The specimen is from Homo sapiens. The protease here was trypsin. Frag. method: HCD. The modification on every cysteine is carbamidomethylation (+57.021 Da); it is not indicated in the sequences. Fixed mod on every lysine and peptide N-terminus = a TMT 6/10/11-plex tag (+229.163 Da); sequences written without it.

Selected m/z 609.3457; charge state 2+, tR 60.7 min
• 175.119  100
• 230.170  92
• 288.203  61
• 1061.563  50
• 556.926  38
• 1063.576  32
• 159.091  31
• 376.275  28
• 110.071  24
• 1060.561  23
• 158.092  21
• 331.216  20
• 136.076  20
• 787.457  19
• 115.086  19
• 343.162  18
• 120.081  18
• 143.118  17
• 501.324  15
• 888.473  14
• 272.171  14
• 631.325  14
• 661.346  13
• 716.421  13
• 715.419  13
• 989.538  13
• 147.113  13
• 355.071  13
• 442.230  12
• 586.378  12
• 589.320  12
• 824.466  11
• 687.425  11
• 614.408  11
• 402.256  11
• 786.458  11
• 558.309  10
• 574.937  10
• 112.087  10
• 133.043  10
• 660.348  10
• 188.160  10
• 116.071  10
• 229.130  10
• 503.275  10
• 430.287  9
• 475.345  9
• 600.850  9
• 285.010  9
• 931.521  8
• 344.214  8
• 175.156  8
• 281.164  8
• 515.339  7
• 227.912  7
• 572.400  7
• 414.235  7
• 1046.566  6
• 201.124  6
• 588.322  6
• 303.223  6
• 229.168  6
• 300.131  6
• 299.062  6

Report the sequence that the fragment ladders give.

The precursor sits at m/z 609.3457 with charge 2+, so the neutral mass is 1216.677 Da.

b-ion ladder, read starting at the N-terminus, from a single proton (1.007):
b1 331.216: +330.209 = T with the terminal +229.16
b2 402.256: +71.040 = A
b3 515.339: +113.083 = L/I
b4 586.378: +71.039 = A
b5 715.419: +129.041 = E
b6 786.458: +71.039 = A
From the end of the b ladder to the whole peptide (MH+, less water): 413.22 = an unassigned stretch

These steps get as far as TALAEA(413.22 Da), leaving the gaps open. Each L may be isoleucine.

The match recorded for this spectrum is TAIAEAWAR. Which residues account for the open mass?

- WAR: calculated 413.218, observed 413.22
Peptide mass: 1216.677 Da (calculated).

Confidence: very strong
Ions assigned: 175.12 y1, 230.17 intact tag, 159.09 W immonium, 158.09 y1-NH3, 331.22 b1, 715.42 b5, 586.38 b4, 687.43 a5, 402.26 b2, 786.46 b6, 112.09 R-NH3 immonium, 229.13 y2-NH3, 503.28 y4, 515.34 b3, 303.22 a1